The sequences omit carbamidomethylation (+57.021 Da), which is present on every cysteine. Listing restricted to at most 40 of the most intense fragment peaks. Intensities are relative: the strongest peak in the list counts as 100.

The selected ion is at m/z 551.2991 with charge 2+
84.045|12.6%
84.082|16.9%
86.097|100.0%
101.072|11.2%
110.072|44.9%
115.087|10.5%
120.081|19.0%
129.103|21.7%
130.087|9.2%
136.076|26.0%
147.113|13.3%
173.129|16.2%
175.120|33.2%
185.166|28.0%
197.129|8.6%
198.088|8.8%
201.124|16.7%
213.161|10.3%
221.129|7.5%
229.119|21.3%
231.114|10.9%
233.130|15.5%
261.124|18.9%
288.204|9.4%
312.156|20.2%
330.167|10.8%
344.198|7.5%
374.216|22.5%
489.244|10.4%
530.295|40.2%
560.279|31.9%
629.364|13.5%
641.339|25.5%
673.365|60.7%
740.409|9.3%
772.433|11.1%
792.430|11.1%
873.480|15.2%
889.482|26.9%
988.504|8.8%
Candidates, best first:
1) LDTVLADAQR | firm
Mods: none | Cleavages seen: 8 of 9 | Neutral mass: 1100.584 Da | Order not fixed by the main ion series: A8-Q9
Explained peaks:
  84.045 Imm-Q-NH3
  86.097 Imm-L/I
  101.072 Imm-Q
  175.120 y1
  185.166 internal VL-CO
  201.124 a2
  213.161 internal VL
  229.119 b2
  312.156 b3-H2O
  330.167 b3
  374.216 y3
  489.244 y4
  560.279 y5
  673.365 y6
  772.433 y7
  873.480 y8
  988.504 y9

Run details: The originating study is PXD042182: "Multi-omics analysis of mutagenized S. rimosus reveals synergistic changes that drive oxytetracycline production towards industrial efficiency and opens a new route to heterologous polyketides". The sample derives from Streptomyces rimosus subsp. rimosus. Conditions of this sample: material: cells. Proteolysis: trypsin. Instrument used: Q Exactive HF. These are deconvoluted peaks, so an ion of higher charge, the precursor included, can appear at its 1+ m/z.